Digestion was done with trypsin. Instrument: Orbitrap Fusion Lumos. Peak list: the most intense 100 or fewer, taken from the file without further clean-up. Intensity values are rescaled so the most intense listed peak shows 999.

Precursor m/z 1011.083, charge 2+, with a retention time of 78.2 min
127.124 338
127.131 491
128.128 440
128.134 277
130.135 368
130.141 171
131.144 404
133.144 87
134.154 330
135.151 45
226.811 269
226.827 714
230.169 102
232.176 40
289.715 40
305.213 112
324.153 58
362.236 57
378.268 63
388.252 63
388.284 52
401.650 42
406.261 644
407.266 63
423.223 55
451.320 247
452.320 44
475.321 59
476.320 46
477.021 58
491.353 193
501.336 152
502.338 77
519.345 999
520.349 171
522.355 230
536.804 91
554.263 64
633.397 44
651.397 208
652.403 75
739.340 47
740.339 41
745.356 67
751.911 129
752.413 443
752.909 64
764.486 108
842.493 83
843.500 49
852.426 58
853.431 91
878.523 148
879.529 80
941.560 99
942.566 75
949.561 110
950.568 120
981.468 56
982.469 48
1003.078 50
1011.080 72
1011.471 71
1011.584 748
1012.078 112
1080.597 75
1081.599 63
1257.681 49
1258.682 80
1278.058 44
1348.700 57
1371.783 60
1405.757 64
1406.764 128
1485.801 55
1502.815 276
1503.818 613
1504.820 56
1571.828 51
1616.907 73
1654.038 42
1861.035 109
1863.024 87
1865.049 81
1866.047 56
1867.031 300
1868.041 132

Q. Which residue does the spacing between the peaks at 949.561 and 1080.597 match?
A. The gap equals 131.036 and corresponds to methionine (M), which has a residue mass of 131.040.

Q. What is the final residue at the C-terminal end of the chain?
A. Lysine, i.e. K.

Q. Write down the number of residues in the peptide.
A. Peptide length = 13 residues.

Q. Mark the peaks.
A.
| m/z | ion |
|---|---|
| 127.124 | reporter |
| 127.131 | reporter |
| 128.128 | reporter |
| 128.134 | reporter |
| 130.135 | reporter |
| 130.141 | reporter |
| 131.144 | reporter |
| 133.144 | reporter |
| 134.154 | reporter |
| 135.151 | reporter |
| 305.213 | whole tag |
| 324.153 | PPE internal |
| 378.268 | a1 |
| 406.261 | b1 |
| 407.266 | b1 isotope |
| 423.223 | PPEV internal |
| 451.320 | y1 |
| 452.320 | y1 isotope |
| 491.353 | a2 |
| 501.336 | b2-H2O |
| 502.338 | b2-H2O isotope |
| 519.345 | b2 |
| 520.349 | b2 isotope |
| 522.355 | y2 |
| 554.263 | PPEVM internal |
| 651.397 | y3 |
| 652.403 | y3 isotope |
| 751.911 | y11++ |
| 764.486 | y4 |
| 842.493 | b5 |
| 843.500 | b5 isotope |
| 878.523 | y5 |
| 879.529 | y5 isotope |
| 941.560 | b6 |
| 942.566 | b6 isotope |
| 949.561 | y6 |
| 950.568 | y6 isotope |
| 1011.080 | prec++ |
| 1080.597 | y7 |
| 1081.599 | y7 isotope |
| 1257.681 | b9 |
| 1405.757 | y10 |
| 1485.801 | y11-NH3 |
| 1502.815 | y11 |

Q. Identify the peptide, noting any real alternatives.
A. [+304.2071]-TLPPEVMANIEAK[+304.2071]
Confidence in the match: very high

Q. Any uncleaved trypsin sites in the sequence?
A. No site was missed.

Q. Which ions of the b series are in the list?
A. b1, b2, b5, b6 and b9.

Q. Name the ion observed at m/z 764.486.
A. Assignment for m/z 764.486: y4, i.e. the last 4 residues (IEAK), charge 1+.